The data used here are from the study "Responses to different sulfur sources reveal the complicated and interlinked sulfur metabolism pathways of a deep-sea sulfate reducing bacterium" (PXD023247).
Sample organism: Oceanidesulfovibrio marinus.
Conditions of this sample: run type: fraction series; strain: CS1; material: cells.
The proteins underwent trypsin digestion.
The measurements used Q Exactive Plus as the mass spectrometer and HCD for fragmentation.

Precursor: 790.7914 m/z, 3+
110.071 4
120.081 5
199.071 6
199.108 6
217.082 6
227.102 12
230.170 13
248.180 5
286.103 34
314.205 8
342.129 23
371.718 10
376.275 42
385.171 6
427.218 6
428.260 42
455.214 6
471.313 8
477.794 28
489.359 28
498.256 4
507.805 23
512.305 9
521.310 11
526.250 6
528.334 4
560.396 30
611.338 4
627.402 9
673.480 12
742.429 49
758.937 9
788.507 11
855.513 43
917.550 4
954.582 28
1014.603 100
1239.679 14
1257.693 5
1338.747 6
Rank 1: [+229.1629]-AAVGVDLVSESVPEDIALK[+229.1629] [high, 99%]
Elemental formula: C100[13C]8H182N22[15N]2O34
Calculated monoisotopic mass: 2369.3459 Da
Precursor error: +2.7 ppm
Matched intensity: 73%
Backbone bonds with an ion: 14 of 18
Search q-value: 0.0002
Ions assigned: 199.071 -> SE-H2O internal; 199.108 -> PE-CO internal; 217.082 -> SE internal; 227.102 -> PE internal; 230.170 -> cleaved tag; 342.129 -> PED internal; 376.275 -> y1; 455.214 -> PEDI internal; 471.313 -> b3; 489.359 -> y2; 507.805 -> y7++; 526.250 -> PEDIA internal; 528.334 -> b4; 560.396 -> y3; 627.402 -> b5; 673.480 -> y4; 742.429 -> b6; 788.507 -> y5; 855.513 -> b7; 917.550 -> y6; 954.582 -> b8; 1014.603 -> y7; 1239.679 -> b11-H2O; 1257.693 -> b11; 1338.747 -> b12-H2O